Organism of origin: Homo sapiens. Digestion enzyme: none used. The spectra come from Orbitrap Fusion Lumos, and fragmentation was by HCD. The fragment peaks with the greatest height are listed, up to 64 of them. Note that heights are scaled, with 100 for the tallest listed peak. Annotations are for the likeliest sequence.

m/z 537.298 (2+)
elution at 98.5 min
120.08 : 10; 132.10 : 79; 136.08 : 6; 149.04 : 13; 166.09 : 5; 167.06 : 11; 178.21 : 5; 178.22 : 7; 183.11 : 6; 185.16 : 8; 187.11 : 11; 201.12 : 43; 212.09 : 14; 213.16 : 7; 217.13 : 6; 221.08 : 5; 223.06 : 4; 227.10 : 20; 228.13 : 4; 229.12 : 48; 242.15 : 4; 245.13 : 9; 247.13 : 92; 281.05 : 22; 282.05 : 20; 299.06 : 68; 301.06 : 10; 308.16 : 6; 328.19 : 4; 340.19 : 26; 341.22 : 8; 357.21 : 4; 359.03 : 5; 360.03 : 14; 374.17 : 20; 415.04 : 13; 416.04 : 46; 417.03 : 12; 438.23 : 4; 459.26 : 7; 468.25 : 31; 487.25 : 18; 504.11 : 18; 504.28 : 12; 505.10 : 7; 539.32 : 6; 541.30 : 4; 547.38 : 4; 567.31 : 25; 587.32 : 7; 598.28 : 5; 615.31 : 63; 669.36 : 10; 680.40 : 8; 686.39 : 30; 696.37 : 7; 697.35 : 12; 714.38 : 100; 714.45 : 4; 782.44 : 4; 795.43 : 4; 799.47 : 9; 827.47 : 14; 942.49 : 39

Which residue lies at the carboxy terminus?
It is leucine or isoleucine (L/I).

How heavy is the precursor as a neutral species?
From (m/z − 1.00728) × 2 we get 1072.581 Da.

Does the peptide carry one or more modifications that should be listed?
No, there is none to report.

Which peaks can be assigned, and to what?
132.10 -> y1, 247.13 -> y2, 245.13 -> b2, 374.17 -> b3, 487.25 -> b4, 615.31 -> b5, 714.38 -> b6, 827.47 -> b7, 942.49 -> b8, 229.12 -> y2-H2O, 598.28 -> b5-NH3, 696.37 -> b6-H2O, 697.35 -> b6-NH3, 217.13 -> a2, 459.26 -> a4, 587.32 -> a5, 686.39 -> a6, 799.47 -> a7, 185.16 -> int(VL-CO), 213.16 -> int(VL), 227.10 -> int(PE), 228.13 -> int(QV), 242.15 -> int(LQ), 328.19 -> int(VLD), 340.19 -> int(PEL), 341.22 -> int(LQV), 468.25 -> int(PELQ), 567.31 -> int(PELQV), 680.40 -> int(PELQVL), 120.08 -> imm F

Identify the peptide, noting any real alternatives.
FPELQVLDL, probability 95%